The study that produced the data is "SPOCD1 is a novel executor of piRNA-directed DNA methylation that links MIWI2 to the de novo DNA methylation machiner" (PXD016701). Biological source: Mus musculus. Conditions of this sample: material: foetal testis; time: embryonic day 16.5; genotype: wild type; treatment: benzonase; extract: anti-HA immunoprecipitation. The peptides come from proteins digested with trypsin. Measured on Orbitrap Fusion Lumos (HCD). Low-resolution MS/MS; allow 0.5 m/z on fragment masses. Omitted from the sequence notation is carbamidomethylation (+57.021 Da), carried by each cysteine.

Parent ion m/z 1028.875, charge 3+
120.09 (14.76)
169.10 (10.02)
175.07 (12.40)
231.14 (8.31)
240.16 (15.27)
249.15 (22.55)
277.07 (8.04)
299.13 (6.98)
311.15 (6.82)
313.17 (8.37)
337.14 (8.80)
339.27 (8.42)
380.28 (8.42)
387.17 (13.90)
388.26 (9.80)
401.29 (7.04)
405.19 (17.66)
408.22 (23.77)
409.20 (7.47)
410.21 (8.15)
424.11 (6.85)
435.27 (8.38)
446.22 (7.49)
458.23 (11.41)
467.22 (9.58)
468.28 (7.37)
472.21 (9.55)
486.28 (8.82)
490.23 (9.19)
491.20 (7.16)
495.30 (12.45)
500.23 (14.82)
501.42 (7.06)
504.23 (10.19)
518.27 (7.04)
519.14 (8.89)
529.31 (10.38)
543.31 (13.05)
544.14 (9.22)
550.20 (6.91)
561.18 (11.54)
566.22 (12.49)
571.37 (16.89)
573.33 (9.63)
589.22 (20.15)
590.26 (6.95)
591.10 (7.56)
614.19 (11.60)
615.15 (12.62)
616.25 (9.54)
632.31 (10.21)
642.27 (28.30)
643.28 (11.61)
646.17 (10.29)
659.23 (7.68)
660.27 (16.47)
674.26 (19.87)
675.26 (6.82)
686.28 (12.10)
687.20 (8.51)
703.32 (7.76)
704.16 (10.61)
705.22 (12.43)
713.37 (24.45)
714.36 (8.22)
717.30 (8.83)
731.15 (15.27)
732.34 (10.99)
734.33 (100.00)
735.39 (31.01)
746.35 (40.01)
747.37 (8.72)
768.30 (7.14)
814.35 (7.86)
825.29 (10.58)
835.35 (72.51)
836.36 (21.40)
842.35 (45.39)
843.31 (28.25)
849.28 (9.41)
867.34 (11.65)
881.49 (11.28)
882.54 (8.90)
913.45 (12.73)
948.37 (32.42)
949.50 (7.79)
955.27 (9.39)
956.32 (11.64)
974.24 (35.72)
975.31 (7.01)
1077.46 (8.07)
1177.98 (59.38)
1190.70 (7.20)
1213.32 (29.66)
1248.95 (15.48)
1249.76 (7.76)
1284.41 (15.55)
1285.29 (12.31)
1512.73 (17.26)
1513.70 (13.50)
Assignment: GVFTLAAAPAPAAPSLHPATTPGLEPSSAAASR
Confidence: probable, 90%
Also possible: n/a
PTMs: none
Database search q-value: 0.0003
Precursor neutral mass: 3083.603 Da
Labelled peaks: 835.35 (b18(2+)) | 1177.98 (y25(2+)) | 746.35 (y8) | 974.24 (y20(2+)) | 1213.32 (y26(2+)) | 642.27 (b7-H2O) | 713.37 (b8-H2O) | 589.22 (b6) | 405.19 (b4) | 1512.73 (y16) | 660.27 (b7) | 1284.41 (y28(2+)) | 500.23 (b5-H2O) | 120.09 (immonium F) | 387.17 (b4-H2O or y4-NH3) | 1513.70 (y16+i) | 175.07 (y1) | 643.28 (b7-H2O+i) | 825.29 (y17(2+)) | 632.31 (a7 or y7-NH3) | 490.23 (a5) | 747.37 (y8+i) | 714.36 (b8-H2O+i) | 703.32 (a8) | 518.27 (b5) | 590.26 (b6+i)